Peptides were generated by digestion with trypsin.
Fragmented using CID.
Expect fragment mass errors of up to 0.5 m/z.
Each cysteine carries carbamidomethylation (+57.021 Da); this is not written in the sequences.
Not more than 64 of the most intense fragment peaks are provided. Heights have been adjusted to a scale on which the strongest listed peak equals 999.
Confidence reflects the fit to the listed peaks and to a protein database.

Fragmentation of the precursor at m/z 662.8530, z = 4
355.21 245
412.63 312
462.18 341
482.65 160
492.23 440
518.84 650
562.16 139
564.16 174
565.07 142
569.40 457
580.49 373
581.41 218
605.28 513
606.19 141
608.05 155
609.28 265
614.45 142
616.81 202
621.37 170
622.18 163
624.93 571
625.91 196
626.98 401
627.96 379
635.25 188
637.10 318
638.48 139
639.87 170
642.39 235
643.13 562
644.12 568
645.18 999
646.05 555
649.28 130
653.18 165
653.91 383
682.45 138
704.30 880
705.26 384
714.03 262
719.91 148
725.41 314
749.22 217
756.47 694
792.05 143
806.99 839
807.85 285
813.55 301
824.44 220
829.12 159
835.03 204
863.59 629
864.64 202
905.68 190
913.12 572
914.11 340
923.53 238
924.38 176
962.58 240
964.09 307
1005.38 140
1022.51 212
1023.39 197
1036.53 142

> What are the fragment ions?
355.21: b4
492.23: y4
569.40: b12(2+)
605.28: y5
606.19: y5+i
704.30: y6
705.26: y6+i
725.41: b8
749.22: b15(2+)
756.47: y13(2+)
806.99: y14(2+)
813.55: b16-H2O(2+)
824.44: b9
863.59: y15(2+)
913.12: y16(2+)
923.53: b10 or b18(2+)
962.58: y17(2+)
964.09: b19-H2O(2+)
1005.38: y9
1022.51: b20(2+)
1036.53: b11

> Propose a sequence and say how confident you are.
IAAVPSSVVVLTEETFDSVVLDETK (high, 99%)

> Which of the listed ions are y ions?
y4, y5, y6, y9, y13, y14, y15, y16 and y17.

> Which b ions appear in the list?
b4, b8, b9, b11, b12, b15 and b20.

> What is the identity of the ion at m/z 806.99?
m/z 806.99 is identified as y14(2+), representing the last 14 residues (TEETFDSVVLDETK), charge 2+.